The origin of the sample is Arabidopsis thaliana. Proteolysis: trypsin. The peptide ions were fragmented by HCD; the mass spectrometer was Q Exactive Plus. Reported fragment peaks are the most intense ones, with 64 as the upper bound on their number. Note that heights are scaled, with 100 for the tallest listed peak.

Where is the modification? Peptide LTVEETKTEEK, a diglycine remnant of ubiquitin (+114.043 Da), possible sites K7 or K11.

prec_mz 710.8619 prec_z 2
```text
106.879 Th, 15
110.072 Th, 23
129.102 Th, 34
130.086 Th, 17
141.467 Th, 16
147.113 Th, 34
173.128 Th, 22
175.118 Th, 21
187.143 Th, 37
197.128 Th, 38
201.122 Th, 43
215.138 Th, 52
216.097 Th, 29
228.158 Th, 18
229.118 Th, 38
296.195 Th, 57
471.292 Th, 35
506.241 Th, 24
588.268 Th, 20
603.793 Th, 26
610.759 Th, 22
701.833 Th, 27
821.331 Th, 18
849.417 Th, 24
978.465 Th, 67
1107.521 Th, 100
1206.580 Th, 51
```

Supporting ion data: y1 at 147.113 and y4 at 506.241. Fit: K7, not K11. The position is K7, as in LTVEETK(+114.04)TEEK.

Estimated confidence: 99%
Identified fragments:
m/z 1107.521: y8
m/z 978.465: y7
m/z 296.195: b3-H2O
m/z 215.138: b2
m/z 1206.580: y9
m/z 201.122: int(TV)
m/z 229.118: int(VE)
m/z 197.128: b2-H2O
m/z 187.143: a2
m/z 147.113: y1
m/z 129.102: y1-H2O
m/z 603.793: y9²⁺
m/z 506.241: y4
m/z 849.417: y6
m/z 173.128: int(TV-CO)
m/z 130.086: y1-NH3